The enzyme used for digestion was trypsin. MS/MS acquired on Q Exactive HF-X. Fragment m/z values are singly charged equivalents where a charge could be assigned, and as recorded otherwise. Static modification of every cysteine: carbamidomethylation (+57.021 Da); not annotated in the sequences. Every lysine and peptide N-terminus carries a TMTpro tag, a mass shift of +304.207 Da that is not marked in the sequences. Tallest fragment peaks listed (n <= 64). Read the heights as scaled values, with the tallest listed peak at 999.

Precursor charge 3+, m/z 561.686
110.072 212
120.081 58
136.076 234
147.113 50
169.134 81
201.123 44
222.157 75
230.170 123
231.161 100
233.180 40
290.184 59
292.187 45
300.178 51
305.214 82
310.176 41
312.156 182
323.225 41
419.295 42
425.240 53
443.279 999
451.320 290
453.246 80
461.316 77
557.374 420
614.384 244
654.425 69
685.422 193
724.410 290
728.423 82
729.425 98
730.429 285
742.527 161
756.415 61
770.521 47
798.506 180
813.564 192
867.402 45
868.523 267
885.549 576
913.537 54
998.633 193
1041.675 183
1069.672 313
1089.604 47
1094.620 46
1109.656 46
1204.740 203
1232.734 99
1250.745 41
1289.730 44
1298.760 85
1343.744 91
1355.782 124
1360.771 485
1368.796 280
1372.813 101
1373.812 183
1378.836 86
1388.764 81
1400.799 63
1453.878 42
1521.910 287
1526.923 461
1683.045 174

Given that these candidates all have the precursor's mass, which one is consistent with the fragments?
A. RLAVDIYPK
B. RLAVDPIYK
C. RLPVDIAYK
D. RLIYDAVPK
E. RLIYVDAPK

Answer: C, RLPVDIAYK.

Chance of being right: 0.99
Assigned peaks: 136.076 (imm Y), 231.161 (b1++), 305.214 (cleaved tag), 312.156 (internal-PVD), 425.240 (internal-LPVD), 443.279 (b5++), 451.320 (y1), 461.316 (b1), 557.374 (b2-NH3), 614.384 (y2), 654.425 (b3-NH3), 685.422 (y3), 742.527 (a4), 770.521 (b4), 798.506 (y4), 868.523 (b5-NH3), 885.549 (b5), 913.537 (y5), 998.633 (b6), 1041.675 (a7), 1069.672 (b7), 1109.656 (y7), 1204.740 (a8), 1232.734 (b8), 1683.045 (p)